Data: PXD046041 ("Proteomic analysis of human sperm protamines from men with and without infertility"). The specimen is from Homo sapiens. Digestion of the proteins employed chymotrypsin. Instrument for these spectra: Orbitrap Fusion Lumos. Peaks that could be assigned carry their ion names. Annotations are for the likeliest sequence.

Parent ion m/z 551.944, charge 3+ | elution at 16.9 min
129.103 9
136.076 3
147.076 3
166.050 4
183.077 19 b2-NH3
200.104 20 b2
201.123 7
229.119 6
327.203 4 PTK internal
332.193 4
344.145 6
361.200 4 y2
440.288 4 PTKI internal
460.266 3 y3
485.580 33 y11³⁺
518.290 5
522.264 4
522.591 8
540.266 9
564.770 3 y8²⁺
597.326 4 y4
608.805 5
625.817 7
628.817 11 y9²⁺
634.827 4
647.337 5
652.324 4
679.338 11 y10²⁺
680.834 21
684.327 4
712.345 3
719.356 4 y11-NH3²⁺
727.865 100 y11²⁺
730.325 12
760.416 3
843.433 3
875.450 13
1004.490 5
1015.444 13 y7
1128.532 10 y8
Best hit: AQPTKIC[Carbamidomethyl]EQ[Deamidated]HVRW
Chance of being right: 95%
Modifications: carbamidomethylation on C7 and deamidation on Q9
Matched intensity: 60%
Species: Homo sapiens
Observed mass: 1652.810 Da